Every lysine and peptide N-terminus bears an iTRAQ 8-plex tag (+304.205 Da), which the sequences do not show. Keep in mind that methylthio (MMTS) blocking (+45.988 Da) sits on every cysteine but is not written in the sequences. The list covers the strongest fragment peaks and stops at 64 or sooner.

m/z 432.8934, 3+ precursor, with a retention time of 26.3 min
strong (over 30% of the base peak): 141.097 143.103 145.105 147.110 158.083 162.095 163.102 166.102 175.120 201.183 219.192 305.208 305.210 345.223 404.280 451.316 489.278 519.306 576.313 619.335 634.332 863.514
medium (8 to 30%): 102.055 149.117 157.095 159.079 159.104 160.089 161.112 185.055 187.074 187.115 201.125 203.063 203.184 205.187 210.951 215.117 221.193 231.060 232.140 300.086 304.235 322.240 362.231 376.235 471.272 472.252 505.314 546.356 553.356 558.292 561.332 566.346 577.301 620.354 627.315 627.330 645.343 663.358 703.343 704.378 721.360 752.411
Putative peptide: VDDSSGSIGR
Est. probability: 99%
Modified residues: only the fixed ones
Monoisotopic mass: 1295.6624 Da
Precursor error: -3.1 ppm
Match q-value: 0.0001
Source protein: Glycine--tRNA ligase (GARS1, P41250)
Location: 647-656
Measured neutral mass: 1295.658 Da
Residues the ladder does not order: G6-S7
Peak identities:
y1 175.12
y2 232.14
y3 345.22
y5 489.28
y6 576.31
b1 404.28
b2 519.31
b3 634.33
b4 721.36
y2-NH3 215.12
y5-H2O 471.27
y5-NH3 472.25
y6-H2O 558.29
whole tag 305.21

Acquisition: Source species: Homo sapiens. The study examines how the proteome of the human lung adenocarcinoma cell line Calu-3 changes on SARS-CoV-2 infection. Infection was done with and without calpeptin, a cysteine protease inhibitor that acts on the viral protease Mpro and on host cathepsin L and calpain. Each sample was fractionated, apparently by cation exchange, and the fractions were analysed by LC-MS/MS. Enzyme used for proteolysis: trypsin. These spectra were measured on TripleTOF 5600.